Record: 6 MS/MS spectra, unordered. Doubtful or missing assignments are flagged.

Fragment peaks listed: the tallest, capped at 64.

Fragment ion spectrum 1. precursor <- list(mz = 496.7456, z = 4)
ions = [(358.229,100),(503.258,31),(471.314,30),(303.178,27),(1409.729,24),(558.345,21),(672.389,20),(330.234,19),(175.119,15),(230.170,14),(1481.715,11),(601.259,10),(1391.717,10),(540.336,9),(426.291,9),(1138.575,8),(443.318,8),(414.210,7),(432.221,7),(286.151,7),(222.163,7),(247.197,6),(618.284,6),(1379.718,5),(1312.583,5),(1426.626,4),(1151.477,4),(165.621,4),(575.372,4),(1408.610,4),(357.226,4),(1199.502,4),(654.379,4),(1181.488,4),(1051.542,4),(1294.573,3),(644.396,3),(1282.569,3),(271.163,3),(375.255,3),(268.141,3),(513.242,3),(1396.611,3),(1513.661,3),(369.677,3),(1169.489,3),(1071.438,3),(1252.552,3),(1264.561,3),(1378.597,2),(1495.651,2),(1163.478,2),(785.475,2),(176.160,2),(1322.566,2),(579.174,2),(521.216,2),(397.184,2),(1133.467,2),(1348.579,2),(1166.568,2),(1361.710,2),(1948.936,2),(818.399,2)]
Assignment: unknown
Neutral mass: 1982.953 Da

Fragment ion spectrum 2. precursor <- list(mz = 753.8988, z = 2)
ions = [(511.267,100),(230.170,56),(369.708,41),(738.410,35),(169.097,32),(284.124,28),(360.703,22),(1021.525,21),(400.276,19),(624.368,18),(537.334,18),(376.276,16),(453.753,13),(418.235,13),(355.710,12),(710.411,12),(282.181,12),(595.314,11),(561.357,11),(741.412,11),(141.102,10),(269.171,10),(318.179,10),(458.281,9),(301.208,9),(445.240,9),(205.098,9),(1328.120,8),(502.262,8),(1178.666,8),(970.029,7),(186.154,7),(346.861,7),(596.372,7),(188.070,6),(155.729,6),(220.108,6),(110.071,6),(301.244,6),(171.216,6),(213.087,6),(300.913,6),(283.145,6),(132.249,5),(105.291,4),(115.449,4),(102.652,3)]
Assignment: (tmt)-AVHSNPADPALW, secure
Neutral mass: 1505.783 Da; Peptide ends: one end was not made by the enzyme; Order not shown by the fragments: P9-A10
Fragment ions:
m/z 110.07: imm H
m/z 141.10: internal PA-28
m/z 169.10: internal PA
m/z 205.10: y1
m/z 213.09: internal DP
m/z 230.17: intact tag
m/z 282.18: internal PAL
m/z 284.12: internal PAD
m/z 301.21: b1
m/z 318.18: y2
m/z 400.28: b2
m/z 418.24: b6(2+)
m/z 445.24: b7-17(2+)
m/z 453.75: b7(2+)
m/z 502.26: b8-18(2+)
m/z 511.27: b8(2+)
m/z 537.33: b3
m/z 595.31: b10(2+)
m/z 596.37: a4
m/z 624.37: b4
m/z 710.41: a5
m/z 738.41: b5
m/z 1021.53: b8

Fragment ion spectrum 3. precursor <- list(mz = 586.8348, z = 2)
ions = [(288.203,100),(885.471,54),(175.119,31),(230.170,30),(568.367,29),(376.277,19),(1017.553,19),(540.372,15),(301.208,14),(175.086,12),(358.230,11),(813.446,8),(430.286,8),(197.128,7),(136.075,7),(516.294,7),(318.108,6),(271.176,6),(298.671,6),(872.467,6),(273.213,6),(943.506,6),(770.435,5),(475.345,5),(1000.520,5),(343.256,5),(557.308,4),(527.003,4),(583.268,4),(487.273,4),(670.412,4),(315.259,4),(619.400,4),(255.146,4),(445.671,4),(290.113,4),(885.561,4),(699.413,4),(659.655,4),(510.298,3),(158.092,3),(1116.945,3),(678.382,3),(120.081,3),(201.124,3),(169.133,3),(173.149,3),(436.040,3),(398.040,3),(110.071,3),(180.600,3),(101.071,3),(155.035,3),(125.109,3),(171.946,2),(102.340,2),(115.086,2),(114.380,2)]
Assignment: (tmt)-AGPIW(ox)DLR, favoured
Neutral mass: 1171.655 Da
Fragment ions:
m/z 158.09: y1-17
m/z 175.12: y1
m/z 230.17: intact tag
m/z 271.18: y2-17
m/z 273.21: a1
m/z 288.20: y2
m/z 290.11: internal W(ox)D-28
m/z 301.21: b1
m/z 318.11: internal W(ox)D
m/z 358.23: b2
m/z 540.37: a4
m/z 568.37: b4
m/z 770.44: b5
m/z 872.47: y7
m/z 885.47: b6

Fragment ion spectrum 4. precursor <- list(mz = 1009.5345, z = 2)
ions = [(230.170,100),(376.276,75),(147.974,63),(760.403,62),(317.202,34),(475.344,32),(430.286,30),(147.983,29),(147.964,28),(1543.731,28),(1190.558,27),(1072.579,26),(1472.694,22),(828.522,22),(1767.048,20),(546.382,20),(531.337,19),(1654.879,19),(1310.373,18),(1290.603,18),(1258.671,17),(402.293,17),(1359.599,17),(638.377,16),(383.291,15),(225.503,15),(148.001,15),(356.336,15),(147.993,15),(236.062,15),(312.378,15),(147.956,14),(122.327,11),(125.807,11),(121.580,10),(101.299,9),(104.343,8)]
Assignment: unassigned
Neutral mass: 2017.054 Da

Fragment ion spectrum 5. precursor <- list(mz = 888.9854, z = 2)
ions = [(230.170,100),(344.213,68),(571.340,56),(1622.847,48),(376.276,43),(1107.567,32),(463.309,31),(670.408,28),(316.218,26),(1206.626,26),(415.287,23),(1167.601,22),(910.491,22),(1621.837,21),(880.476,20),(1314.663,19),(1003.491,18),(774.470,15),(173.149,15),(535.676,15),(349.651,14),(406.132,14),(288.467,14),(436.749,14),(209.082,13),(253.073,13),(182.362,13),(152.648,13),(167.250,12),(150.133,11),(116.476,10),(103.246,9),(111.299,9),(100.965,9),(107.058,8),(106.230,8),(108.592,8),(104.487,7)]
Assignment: (tmt)-NVQVSH(ox)QEFSK(tmt), favoured
Neutral mass: 1775.956 Da
Fragment ions:
m/z 230.17: intact tag
m/z 316.22: a1
m/z 344.21: b1
m/z 376.28: y1
m/z 415.29: a2
m/z 463.31: y2
m/z 571.34: b3
m/z 670.41: b4
m/z 880.48: parent-17(2+)
m/z 910.49: b6
m/z 1107.57: y7
m/z 1167.60: b8
m/z 1206.63: y8
m/z 1314.66: b9

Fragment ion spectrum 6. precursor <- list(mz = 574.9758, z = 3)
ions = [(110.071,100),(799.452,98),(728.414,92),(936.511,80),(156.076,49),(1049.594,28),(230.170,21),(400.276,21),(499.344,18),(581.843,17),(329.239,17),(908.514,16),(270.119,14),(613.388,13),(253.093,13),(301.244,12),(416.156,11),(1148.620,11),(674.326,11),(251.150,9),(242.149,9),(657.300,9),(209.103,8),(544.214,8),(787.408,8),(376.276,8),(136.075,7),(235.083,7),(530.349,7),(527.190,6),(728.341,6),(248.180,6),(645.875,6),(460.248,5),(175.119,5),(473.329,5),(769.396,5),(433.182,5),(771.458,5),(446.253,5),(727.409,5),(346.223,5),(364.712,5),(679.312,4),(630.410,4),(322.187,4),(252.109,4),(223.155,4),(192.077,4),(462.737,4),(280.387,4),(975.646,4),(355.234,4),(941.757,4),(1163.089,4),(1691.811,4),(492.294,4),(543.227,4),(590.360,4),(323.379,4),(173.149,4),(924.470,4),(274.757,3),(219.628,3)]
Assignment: (tmt)-VAVNDAHLLQYNH, secure
Neutral mass: 1721.906 Da; Peptide ends: one end was not made by the enzyme; Order not shown by the fragments: none
Fragment ions:
m/z 110.07: imm H
m/z 136.08: imm Y
m/z 156.08: y1
m/z 209.10: internal AH
m/z 223.16: internal HL-28
m/z 230.17: intact tag
m/z 242.15: internal LQ
m/z 251.15: internal HL
m/z 252.11: y2-18
m/z 253.09: y2-17
m/z 270.12: y2
m/z 301.24: a1
m/z 322.19: internal AHL
m/z 329.24: b1
m/z 355.23: internal LLQ
m/z 400.28: b2
m/z 416.16: y3-17
m/z 433.18: y3
m/z 460.25: b7-17(2+)
m/z 462.74: y7(2+)
m/z 492.29: internal HLLQ
m/z 499.34: b3
m/z 544.21: y4-17
m/z 581.84: b9(2+)
m/z 613.39: b4
m/z 645.88: b10(2+)
m/z 657.30: y5-17
m/z 674.33: y5
m/z 727.41: b11(2+)
m/z 728.41: b5
m/z 771.46: a6
m/z 787.41: y6
m/z 799.45: b6
m/z 908.51: a7
m/z 924.47: y7
m/z 936.51: b7
m/z 1049.59: b8

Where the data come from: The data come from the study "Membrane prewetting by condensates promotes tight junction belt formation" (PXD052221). Organism of origin: Canis lupus familiaris. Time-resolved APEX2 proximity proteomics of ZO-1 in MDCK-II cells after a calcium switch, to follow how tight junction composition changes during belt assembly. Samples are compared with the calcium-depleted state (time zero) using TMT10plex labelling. The protein sample was treated with trypsin for digestion. The spectra were recorded on Orbitrap Fusion Lumos.